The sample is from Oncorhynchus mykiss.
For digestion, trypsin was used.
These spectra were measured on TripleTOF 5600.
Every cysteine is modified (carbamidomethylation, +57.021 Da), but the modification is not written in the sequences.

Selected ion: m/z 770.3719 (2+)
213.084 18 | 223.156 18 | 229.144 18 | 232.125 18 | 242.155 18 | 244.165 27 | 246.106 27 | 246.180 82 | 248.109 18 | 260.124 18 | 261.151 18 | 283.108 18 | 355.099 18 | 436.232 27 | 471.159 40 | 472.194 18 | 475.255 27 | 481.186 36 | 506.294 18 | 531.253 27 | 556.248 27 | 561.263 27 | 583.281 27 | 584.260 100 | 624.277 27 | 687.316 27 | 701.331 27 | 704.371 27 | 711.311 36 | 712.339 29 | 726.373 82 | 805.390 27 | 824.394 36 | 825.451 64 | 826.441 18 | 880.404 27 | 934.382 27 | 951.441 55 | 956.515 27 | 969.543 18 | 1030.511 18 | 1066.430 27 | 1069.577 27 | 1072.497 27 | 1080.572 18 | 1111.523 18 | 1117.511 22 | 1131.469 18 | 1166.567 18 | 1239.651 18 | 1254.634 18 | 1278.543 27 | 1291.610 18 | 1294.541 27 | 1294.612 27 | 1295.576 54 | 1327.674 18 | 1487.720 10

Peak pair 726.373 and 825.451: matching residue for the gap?
Measured gap 99.078 versus residue mass 99.068: a match to valine (V).

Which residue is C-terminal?
Residue: lysine (K).

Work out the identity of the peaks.
y2 +VK (246.180); y6 (726.373); y7 +V (825.451); y9 +IM (1069.577); b4 (471.159); b5 +I (584.260); b9 (1066.430); b11 +LD (1294.541); y10-NH3 (1166.567); b8-NH3 (934.382); a5 (556.248)

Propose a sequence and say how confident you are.
[-17.0265]-QNMNIMVHDLDVK
Probability correct: 0.98

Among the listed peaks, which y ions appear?
y2, y6, y7 and y9.